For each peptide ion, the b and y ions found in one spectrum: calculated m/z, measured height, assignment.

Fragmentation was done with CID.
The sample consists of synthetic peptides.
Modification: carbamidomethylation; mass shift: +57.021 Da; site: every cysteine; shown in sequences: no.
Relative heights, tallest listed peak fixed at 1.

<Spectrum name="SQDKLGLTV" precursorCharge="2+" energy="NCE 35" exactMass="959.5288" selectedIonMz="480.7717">
<mass>873.504 843.457 745.445 742.409 630.419 629.325 572.304 502.324 459.220 437.256 422.232 389.239 373.226 332.218 331.125 315.166 230.114 219.134 216.098</mass>
<y>0.001 0.147 1.000 0.486 0.125 0.050 0.091 0.077 0.093 0.062 0.578 0.033 0.006 0.028 0.090 0.005 0.003 0.308 0.354</y>
<annotation>"y8" "b8" "y7" "b7" "y6" "b6" "b5" "y5" "b4" "y8++" "b8++" "y4" "y7++" "y3" "b3" "b6++" "b4++" "y2" "b2"</annotation>
</Spectrum>

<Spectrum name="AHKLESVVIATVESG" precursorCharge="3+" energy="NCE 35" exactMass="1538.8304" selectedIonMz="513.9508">
<mass>1203.647 1149.663 1048.615 874.488 864.494 775.420 765.425 732.906 689.390 676.351 666.374 666.357 624.869 579.325 575.335 563.267 524.811 492.230 489.293 450.282 432.751 391.182 383.216 337.198 292.114 290.166 209.103 169.103 163.071</mass>
<y>0.001 0.001 0.001 0.001 0.013 0.005 0.023 0.071 1.000 0.089 0.023 0.023 0.187 0.010 0.130 0.037 0.093 0.266 0.935 0.036 0.157 0.037 0.091 0.007 0.030 0.003 0.007 0.010 0.049</y>
<annotation>"y12" "b11" "b10" "y9" "b8" "y8" "b7" "b14++" "b13++" "y7" "y13++" "b6" "b12++" "b5" "b11++" "y6" "b10++" "y5" "b9++" "b4" "b8++" "y4" "b7++" "b3" "y3" "b5++" "b2" "b3++" "y2"</annotation>
</Spectrum>

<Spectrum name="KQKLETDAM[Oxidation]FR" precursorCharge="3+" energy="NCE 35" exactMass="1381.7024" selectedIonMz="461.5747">
<mass>1061.530 998.461 914.494 885.377 843.457 756.334 728.430 655.287 627.811 604.803 563.782 540.260 531.268 499.734 498.340 469.223 457.751 443.192 385.256 328.147 322.187 270.634 257.161 249.674 193.132 175.119 161.597 129.084</mass>
<y>0.001 0.078 0.007 0.078 0.020 0.445 0.027 0.564 0.682 0.038 0.202 1.000 0.020 0.074 0.035 0.277 0.001 0.014 0.038 0.070 0.221 0.065 0.066 0.011 0.001 0.051 0.001 0.003</y>
<annotation>"b9" "y8" "b8" "y7" "b7" "y6" "b6" "y5" "y10++" "b10++" "y9++" "y4" "b9++" "y8++" "b4" "y3" "b8++" "y7++" "b3" "y5++" "y2" "y4++" "b2" "b4++" "b3++" "y1" "y2++" "b2++"</annotation>
</Spectrum>

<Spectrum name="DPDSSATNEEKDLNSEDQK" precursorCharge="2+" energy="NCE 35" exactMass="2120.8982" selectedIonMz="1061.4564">
<mass>1909.826 1847.741 1794.799 1732.714 1707.767 1620.735 1603.672 1549.698 1516.640 1448.650 1402.597 1334.607 1289.513 1205.564 1174.486 1076.522 1046.391 1003.943 988.404 955.417 948.427 924.374 917.348 897.903 866.861 854.387 833.400 810.871 802.340 788.306 775.352 724.829 720.316 674.263 606.273 603.286 573.215 519.241 502.178 415.146 390.198 328.114</mass>
<y>0.001 0.092 0.004 0.058 0.002 0.011 0.011 0.027 0.017 0.021 0.030 0.019 0.038 0.042 0.027 0.035 0.018 1.000 0.011 0.130 0.065 0.009 0.021 0.207 0.006 0.010 0.064 0.009 0.013 0.007 0.005 0.002 0.030 0.011 0.023 0.001 0.009 0.006 0.003 0.003 0.015 0.001</y>
<annotation>"y17" "b17" "y16" "b16" "y15" "y14" "b15" "y13" "b14" "y12" "b13" "y11" "b12" "y10" "b11" "y9" "b10" "y18++" "b18++" "y17++" "y8" "b17++" "b9" "y16++" "b16++" "y15++" "y7" "y14++" "b15++" "b8" "y13++" "y12++" "y6" "b7" "y5" "y10++" "b6" "y4" "b5" "b4" "y3" "b3"</annotation>
</Spectrum>

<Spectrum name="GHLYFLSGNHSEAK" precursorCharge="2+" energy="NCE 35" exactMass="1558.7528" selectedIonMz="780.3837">
<mass>1413.655 1365.680 1342.617 1252.596 1213.575 1126.543 1089.532 989.484 942.464 875.441 829.380 818.420 751.873 742.348 731.388 707.331 685.326 683.344 671.812 626.801 618.303 571.283 563.775 545.270 495.246 471.235 434.225 415.194 347.193 308.172 218.150</mass>
<y>0.095 0.410 0.260 0.873 0.077 0.202 0.832 0.119 0.765 0.094 1.000 0.370 0.066 0.608 0.803 0.239 0.122 0.597 0.174 0.025 0.515 0.135 0.011 0.037 0.003 0.240 0.161 0.003 0.035 0.476 0.006</y>
<annotation>"b13" "y12" "b12" "y11" "b11" "b10" "y10" "b9" "y9" "b8" "y8" "b7" "y13++" "y7" "b6" "b13++" "y6" "y12++" "b12++" "y11++" "b5" "y5" "b10++" "y10++" "b9++" "b4" "y4" "y8++" "y3" "b3" "y2"</annotation>
</Spectrum>

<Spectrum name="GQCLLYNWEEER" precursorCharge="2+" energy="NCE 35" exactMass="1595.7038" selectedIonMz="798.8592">
<mass>1422.599 1411.631 1293.557 1251.600 1164.514 1138.516 1035.472 1025.432 862.369 849.392 770.348 748.326 735.349 706.319 626.304 572.286 562.247 513.220 459.202 433.204 346.118 304.162</mass>
<y>0.040 0.097 0.051 0.140 0.066 0.397 0.070 1.000 0.631 0.051 0.017 0.237 0.294 0.402 0.005 0.278 0.185 0.002 0.074 0.112 0.074 0.048</y>
<annotation>"b11" "y10" "b10" "y9" "b9" "y8" "b8" "y7" "y6" "b7" "y11++" "y5" "b6" "y10++" "y9++" "b5" "y4" "y7++" "b4" "y3" "b3" "y2"</annotation>
</Spectrum>

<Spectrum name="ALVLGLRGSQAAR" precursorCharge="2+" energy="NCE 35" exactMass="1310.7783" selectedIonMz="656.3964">
<mass>1240.748 1137.674 1127.664 1066.637 1028.596 995.600 915.512 867.541 858.490 780.509 745.406 723.488 589.305 569.341 567.386 564.336 532.284 514.802 498.303 458.260 454.302 445.252 434.274 397.281 373.207 362.247 317.193 295.156 284.197 246.156 185.128</mass>
<y>0.002 1.000 0.009 0.255 0.029 0.227 0.059 0.114 0.011 0.065 0.039 0.391 0.891 0.048 0.072 0.153 0.121 0.195 0.025 0.105 0.135 0.114 0.010 0.102 0.028 0.016 0.076 0.011 0.388 0.035 0.040</y>
<annotation>"y12" "b12" "y11" "b11" "y10" "b10" "y9" "b9" "y8" "b8" "y7" "b7" "y6" "b12++" "b6" "y11++" "y5" "y10++" "b10++" "y9++" "b5" "y4" "b9++" "b4" "y7++" "b7++" "y3" "y6++" "b3" "y2" "b2"</annotation>
</Spectrum>

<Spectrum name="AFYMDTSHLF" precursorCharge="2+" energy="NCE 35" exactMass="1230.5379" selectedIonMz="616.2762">
<mass>1160.508 1066.466 1013.440 953.382 850.376 816.323 729.291 719.336 628.244 533.737 513.217 507.223 503.261 477.195 416.229 382.176 360.172 279.170 219.113</mass>
<y>0.004 0.300 0.469 0.210 0.358 0.050 0.134 0.291 0.053 1.000 0.095 0.398 0.145 0.124 0.086 0.213 0.015 0.083 0.115</y>
<annotation>"y9" "b9" "y8" "b8" "y7" "b7" "b6" "y6" "b5" "b9++" "b4" "y8++" "y4" "b8++" "y3" "b3" "y6++" "y2" "b2"</annotation>
</Spectrum>

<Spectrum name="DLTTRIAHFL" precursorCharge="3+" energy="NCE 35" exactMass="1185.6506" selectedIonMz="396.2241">
<mass>908.495 857.499 771.436 756.452 700.399 600.350 587.315 536.319 528.285 487.266 479.777 454.751 431.214 429.253 416.229 378.729 330.166 300.679 294.161 279.170 244.137 229.118 132.102</mass>
<y>0.001 0.001 0.001 0.001 0.001 0.013 0.003 0.005 0.041 0.013 1.000 0.004 0.001 0.084 0.003 0.117 0.013 0.005 0.006 0.011 0.001 0.101 0.006</y>
<annotation>"b8" "y7" "b7" "y6" "b6" "y5" "b5" "y9++" "b9++" "y4" "y8++" "b8++" "b4" "y7++" "y3" "y6++" "b3" "y5++" "b5++" "y2" "y4++" "b2" "y1"</annotation>
</Spectrum>

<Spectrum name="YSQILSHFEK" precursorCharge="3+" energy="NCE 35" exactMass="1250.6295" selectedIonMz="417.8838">
<mass>976.489 873.483 829.420 760.399 692.361 647.315 605.329 560.283 553.269 544.790 501.274 488.748 437.245 423.224 415.214 380.703 379.161 324.161 280.645 276.155 251.103 212.116 147.113</mass>
<y>0.004 0.042 0.001 0.103 0.003 0.135 0.028 0.053 0.044 1.000 0.757 0.038 0.317 0.046 0.001 0.228 0.044 0.107 0.041 0.018 0.217 0.011 0.059</y>
<annotation>"b8" "y7" "b7" "y6" "b6" "y5" "b5" "y4" "b9++" "y9++" "y8++" "b8++" "y7++" "y3" "b7++" "y6++" "b3" "y5++" "y4++" "y2" "b2" "y3++" "y1"</annotation>
</Spectrum>